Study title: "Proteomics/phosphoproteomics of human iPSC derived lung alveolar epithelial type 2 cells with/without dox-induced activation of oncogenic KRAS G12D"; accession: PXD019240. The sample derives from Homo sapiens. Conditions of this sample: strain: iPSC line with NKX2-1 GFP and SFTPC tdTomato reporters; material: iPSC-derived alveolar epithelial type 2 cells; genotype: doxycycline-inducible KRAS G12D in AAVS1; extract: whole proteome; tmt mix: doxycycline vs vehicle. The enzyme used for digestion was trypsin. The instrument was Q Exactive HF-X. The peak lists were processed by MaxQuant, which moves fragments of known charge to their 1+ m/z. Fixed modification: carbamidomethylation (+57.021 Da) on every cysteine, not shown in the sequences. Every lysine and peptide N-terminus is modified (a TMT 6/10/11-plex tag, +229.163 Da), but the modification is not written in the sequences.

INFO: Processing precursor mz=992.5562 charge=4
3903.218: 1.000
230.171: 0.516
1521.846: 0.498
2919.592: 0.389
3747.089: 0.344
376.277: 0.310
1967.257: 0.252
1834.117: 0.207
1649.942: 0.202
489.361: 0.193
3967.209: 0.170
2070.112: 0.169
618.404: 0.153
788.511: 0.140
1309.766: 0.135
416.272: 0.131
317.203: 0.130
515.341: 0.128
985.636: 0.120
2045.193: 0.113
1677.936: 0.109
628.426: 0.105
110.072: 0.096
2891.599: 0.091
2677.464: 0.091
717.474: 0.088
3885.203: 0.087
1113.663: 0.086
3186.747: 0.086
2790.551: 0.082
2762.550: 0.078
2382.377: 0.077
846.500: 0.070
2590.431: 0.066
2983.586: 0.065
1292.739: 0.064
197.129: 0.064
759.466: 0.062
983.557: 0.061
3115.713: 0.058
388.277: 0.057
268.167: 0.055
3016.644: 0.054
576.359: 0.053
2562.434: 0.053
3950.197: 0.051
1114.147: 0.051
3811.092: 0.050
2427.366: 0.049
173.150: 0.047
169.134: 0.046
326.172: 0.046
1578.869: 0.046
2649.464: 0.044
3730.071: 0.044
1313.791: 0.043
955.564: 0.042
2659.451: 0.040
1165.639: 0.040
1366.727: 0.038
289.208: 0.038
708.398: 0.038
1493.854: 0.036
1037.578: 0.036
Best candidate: SVVLMSHLGRPDGVPM[+15.9949]PDKYSLEPVAVELK (0.98)
PTMs: oxidation on M16; Formula: C170[13C]12H299N40[15N]3O50S2; Species: Homo sapiens
Peak assignments: 230.171 [intact tag], 1521.846 [b12], 2919.592 [b23-CH4SO], 376.277 [y1], 1834.117 [y12], 1649.942 [a14], 489.361 [y2], 3967.209 [p], 2070.112 [b18-CH4SO], 618.404 [y3], 788.511 [y5], 1309.766 [b10], 416.272 [b2], 317.203 [b1], 515.341 [b3], 1677.936 [b14], 628.426 [b4], 110.072 [imm. H], 2677.464 [b21-CH4SO], 717.474 [y4], 3186.747 [b26-CH4SO], 2790.551 [b22-CH4SO], 2382.377 [y18-CH4SO], 846.500 [b6], 2590.431 [b20-CH4SO], 2983.586 [b23], 1292.739 [b10-NH3], 759.466 [b5], 983.557 [b7], 3115.713 [b25-CH4SO], 388.277 [a2], 268.167 [internal PVA], 3016.644 [b24-CH4SO], 2427.366 [b19-CH4SO], 326.172 [internal EPV], 1578.869 [b13], 1313.791 [y10], 955.564 [a7], 289.208 [a1], 1493.854 [a12]